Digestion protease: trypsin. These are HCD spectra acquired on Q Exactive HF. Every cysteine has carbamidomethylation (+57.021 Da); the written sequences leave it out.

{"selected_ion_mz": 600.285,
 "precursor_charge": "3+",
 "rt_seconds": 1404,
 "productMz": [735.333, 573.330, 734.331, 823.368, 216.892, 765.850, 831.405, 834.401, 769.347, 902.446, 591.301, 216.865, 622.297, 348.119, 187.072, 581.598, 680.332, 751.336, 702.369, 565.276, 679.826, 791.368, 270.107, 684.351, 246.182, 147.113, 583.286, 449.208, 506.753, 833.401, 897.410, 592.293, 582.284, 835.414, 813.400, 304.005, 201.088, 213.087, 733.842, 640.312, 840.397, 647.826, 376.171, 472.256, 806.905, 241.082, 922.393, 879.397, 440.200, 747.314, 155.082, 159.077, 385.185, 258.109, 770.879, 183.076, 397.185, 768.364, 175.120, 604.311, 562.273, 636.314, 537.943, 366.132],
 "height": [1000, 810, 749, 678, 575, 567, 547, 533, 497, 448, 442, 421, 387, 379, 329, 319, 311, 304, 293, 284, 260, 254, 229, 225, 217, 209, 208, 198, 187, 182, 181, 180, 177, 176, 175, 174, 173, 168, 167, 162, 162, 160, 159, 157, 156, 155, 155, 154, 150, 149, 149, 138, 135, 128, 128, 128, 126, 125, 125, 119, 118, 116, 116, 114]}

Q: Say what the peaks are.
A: y(1) 147.11; y(2) 246.18; y(5) 573.33; y(6) 702.37; y(7) 831.41; y(8) 902.45; y(14)++ 770.88; y(15)++ 835.41; b(5) 583.29; b(6) 640.31; b(7) 769.35; b(8) 897.41; b(8)++ 449.21; y(6)-H2O 684.35; y(7)-H2O 813.40; y(9)-H2O++ 506.75; b(2)-H2O 241.08; b(3)-H2O 397.19; b(5)-H2O 565.28; b(6)-H2O 622.30; b(7)-H2O 751.34; b(7)-H2O++ 376.17; b(8)-H2O 879.40; b(8)-H2O++ 440.20; internal AGE 258.11

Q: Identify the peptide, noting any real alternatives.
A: EERPAGEQAEEPTEVK [almost certain]